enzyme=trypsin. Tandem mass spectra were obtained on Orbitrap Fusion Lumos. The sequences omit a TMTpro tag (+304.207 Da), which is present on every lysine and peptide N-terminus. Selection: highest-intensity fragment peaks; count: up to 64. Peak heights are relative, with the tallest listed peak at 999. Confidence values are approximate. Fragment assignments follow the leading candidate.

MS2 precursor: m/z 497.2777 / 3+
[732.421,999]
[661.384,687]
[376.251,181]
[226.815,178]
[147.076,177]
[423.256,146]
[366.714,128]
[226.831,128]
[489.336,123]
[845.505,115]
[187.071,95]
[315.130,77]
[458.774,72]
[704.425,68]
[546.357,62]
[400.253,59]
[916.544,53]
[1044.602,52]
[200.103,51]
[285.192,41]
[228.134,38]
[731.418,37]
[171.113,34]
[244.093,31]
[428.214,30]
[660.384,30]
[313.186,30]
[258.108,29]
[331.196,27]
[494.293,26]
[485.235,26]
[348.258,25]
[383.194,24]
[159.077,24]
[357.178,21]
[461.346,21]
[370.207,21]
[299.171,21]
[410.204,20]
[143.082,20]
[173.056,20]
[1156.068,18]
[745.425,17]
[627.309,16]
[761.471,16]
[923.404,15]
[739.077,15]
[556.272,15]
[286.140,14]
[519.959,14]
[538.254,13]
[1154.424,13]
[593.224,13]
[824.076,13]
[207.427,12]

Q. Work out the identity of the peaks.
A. b5 = 732.421, b4 = 661.384, b1 = 376.251, y2 = 147.076, b2 = 489.336, b6 = 845.505, internal DA = 187.071, y4-H2O = 315.130, a5 = 704.425, b3 = 546.357, b7 = 916.544, b9 = 1044.602, internal AAG = 200.103, internal GLG = 228.134, internal IG = 171.113, internal GDA = 244.093, y5-H2O = 428.214, internal IAAG = 313.186, y3-H2O = 258.108, y6-H2O = 485.235, a1 = 348.258, internal DA-CO = 159.077, internal IGDA = 357.178, a2 = 461.346, internal AGLG = 299.171, internal AA = 143.082, internal GD = 173.056, y8-H2O = 627.309, y7-H2O = 556.272, internal IGD = 286.140

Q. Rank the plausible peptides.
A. {"AIGDAIAAGLGEGA": "very high, 99%"}

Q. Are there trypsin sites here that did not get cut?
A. Count: 0.

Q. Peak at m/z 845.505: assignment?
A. You are looking at b6 at m/z 845.505, which corresponds to the first 6 residues (AIGDAI), charge 1+.

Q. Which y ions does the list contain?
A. y2.